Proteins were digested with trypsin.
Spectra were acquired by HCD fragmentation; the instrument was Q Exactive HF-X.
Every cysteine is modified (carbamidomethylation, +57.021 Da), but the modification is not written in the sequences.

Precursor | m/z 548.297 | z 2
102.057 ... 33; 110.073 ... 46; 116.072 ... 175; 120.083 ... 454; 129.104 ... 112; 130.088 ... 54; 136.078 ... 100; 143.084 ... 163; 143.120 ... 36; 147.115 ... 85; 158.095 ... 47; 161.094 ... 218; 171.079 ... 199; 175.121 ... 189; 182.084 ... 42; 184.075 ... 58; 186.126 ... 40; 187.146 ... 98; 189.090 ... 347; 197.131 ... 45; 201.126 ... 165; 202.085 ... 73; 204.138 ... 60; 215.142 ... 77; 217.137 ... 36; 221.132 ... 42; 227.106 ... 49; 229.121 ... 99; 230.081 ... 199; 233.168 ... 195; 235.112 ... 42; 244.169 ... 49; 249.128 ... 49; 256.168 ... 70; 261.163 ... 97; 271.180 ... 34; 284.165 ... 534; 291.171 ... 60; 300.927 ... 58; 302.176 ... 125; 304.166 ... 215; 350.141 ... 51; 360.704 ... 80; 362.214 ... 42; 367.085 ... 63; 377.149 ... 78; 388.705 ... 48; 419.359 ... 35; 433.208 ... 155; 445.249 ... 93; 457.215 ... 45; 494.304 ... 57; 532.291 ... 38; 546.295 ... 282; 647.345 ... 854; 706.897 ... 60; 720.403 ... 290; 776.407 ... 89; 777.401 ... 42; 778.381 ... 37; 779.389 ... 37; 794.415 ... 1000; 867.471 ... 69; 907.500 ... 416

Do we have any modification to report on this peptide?
No modifications to list.

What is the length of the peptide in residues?
Length: 9 residues.

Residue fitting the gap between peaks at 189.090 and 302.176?
A difference of 113.086 is observed; it matches leucine or isoleucine (L/I), residue mass 113.084.

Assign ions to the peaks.
- 175.121: y1 +R
- 304.166: y2 +E
- 433.208: y3 +E
- 546.295: y4 +L
- 647.345: y5 +T
- 794.415: y6 +F
- 907.500: y7 +L
- 189.090: b2 +ST
- 302.176: b3 +L
- 158.095: y1-17
- 776.407: y6-18
- 388.705: y6-18^2
- 445.249: y7-18^2
- 171.079: b2-18
- 284.165: b3-18
- 161.094: a2
- 187.146: int TL-28
- 197.131: int TL-18
- 215.142: int TL
- 221.132: int FT-28
- 233.168: int LF-28
- 249.128: int FT
- 261.163: int LF
- 362.214: int TLF
- 102.057: immonium E
- 120.083: immonium F

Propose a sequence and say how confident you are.
STLFTLEER (confident)